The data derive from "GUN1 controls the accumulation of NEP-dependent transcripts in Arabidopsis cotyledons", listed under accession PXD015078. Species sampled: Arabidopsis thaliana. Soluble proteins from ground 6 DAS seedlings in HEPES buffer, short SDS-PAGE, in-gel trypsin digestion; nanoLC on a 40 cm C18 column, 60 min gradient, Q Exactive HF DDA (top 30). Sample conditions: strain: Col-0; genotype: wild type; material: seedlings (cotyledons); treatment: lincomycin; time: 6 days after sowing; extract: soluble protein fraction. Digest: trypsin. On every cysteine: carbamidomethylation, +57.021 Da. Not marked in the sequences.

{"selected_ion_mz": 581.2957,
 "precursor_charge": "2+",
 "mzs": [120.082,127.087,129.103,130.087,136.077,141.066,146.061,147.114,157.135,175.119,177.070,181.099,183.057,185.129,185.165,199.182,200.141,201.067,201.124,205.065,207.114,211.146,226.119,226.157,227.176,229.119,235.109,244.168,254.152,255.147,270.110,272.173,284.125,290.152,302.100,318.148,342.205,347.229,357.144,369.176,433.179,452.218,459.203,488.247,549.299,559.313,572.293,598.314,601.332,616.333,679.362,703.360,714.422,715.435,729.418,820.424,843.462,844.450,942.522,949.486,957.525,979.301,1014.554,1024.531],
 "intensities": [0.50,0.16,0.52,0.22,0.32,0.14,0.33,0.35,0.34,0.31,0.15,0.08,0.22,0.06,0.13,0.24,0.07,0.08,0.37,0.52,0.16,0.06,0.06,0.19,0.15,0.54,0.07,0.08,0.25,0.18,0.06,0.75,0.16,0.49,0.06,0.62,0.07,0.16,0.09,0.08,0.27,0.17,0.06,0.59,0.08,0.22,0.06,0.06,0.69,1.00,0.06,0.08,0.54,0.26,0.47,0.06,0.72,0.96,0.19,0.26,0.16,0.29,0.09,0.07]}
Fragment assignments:
y1+: 147.114
y3+: 347.229
y5+: 559.313
y6+: 616.333
y7+: 729.418
y8+: 844.450
y9+: 957.525
y10+: 1014.554
b2+: 205.065
b3+: 318.148
b4+: 433.179
y1-H2O+: 129.103
y1-NH3+: 130.087
y6-H2O+: 598.314
b2-CH4SO+: 141.066
b3-CH4SO+: 254.152
b4-CH4SO+: 369.176
a2+: 177.070
a3+: 290.152
parent-CH4SO++: 549.299
parent-H2O++: 572.293
GPD internal: 270.110
LDI internal: 342.205
GPDS internal: 357.144
Top hit: M[Oxidation]GLDIGPDSIK 0.99
PTMs: oxidation on M1; Formula: C49H84N12O18S; Monoisotopic mass: 1160.5747 Da; Matched intensity: 42%; Backbone bonds with an ion: 8 of 10